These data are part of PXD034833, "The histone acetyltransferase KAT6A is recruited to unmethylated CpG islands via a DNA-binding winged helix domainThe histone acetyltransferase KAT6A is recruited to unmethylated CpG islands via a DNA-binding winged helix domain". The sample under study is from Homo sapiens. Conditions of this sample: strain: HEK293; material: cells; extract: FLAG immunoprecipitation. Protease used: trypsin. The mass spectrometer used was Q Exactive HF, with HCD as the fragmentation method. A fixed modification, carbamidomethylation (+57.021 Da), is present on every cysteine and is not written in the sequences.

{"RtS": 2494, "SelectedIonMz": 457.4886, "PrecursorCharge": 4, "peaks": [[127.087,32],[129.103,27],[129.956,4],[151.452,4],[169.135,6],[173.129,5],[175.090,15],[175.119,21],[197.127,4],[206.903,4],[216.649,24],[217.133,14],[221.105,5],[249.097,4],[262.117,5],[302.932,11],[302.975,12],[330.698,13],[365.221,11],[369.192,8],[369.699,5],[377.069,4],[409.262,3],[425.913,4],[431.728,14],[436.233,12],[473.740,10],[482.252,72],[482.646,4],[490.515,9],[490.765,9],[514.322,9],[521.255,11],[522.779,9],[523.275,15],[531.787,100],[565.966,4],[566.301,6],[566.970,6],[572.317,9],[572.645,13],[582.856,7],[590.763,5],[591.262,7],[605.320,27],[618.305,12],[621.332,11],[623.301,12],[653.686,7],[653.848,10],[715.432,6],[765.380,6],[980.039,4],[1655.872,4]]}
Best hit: MKFNPFVTSDRSKNR
Estimated confidence: firm, 99%
Modifications: none
Molecular formula: C79H127N25O23S
Calculated mass: 1825.9257 Da
Peak identities: 175.119 y1 | 262.117 internal FN | 330.698 y5++ | 431.728 y7++ | 436.233 y11+++ | 473.740 y8-NH3++ | 482.252 y8++ | 521.255 b4 | 522.779 y9-H2O++ | 523.275 y13+++ | 531.787 y9++ | 565.966 y14+++ | 566.301 y14+++ 13C | 605.320 y10++ | 618.305 b5 | 653.848 y11++ | 765.380 b6